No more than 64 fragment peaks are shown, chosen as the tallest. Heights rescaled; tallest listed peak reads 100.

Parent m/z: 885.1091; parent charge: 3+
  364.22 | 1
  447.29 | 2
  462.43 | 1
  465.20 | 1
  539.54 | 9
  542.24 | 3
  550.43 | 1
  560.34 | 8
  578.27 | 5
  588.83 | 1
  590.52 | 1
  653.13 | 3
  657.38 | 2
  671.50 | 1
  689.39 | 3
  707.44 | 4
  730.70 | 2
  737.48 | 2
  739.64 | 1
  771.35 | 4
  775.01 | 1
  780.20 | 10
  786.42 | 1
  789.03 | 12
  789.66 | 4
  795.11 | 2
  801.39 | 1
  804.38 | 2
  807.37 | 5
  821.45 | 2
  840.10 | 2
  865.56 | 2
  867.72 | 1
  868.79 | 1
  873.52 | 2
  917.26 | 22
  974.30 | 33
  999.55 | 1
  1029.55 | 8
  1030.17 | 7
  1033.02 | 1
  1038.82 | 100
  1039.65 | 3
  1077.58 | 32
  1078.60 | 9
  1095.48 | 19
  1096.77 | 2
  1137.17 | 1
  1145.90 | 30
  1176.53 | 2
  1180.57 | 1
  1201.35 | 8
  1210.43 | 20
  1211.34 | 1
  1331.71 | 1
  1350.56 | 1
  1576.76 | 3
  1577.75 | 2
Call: SFETIENPGSSSLKVPDQFGASVEK (0.99)
PTMs: none
Elemental formula: C116H181N29O42
Monoisotopic mass: 2652.2919 Da
Bonds covered: 10 of 24
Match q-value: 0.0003
From protein: Phasin (GGE66_006090, A0A7W9ZYB1)
Taxon: Rhizobium leguminosarum
Observed mass: 2652.305 Da
Order not shown by the fragments: S1-F2, P8-L13, P16-A21, S22-K25
Identified fragments: y20++ = 1038.82; y19++ = 974.30; y10 = 1077.58; y22++ = 1145.90; y18++ = 917.26; y23++ = 1210.43; y21++ = 1095.48; b15++ = 789.03; b15-H2O++ = 780.20; y10 13C = 1078.60; y10++ = 539.54; b5-H2O or y16+++ = 560.34; y23-H2O++ = 1201.35; y20-H2O++ = 1029.55; y23+++ = 807.37; b5 = 578.27; b6 = 707.44; b6-H2O = 689.39; b15 = 1576.76; y12++ = 653.13; b7 = 821.45; b21++ = 1096.77; y11 = 1176.53; b15 13C = 1577.75

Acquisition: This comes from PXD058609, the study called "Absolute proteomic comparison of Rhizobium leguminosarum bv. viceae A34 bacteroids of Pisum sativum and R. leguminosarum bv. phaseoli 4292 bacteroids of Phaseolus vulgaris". Bacteroid proteomes of near isogenic Rhizobium leguminosarum strains were compared between pea nodules (bv. viciae A34) and common bean nodules (bv. phaseoli 4292). Absolute protein abundance was measured with a Hi3 spike-in standard, using three biological replicates each run three times. Sample conditions: material: root nodule bacteroids. The protease used was trypsin. Instrument: LTQ Orbitrap; fragmentation: CID. Low-resolution MS/MS; allow 0.5 m/z on fragment masses.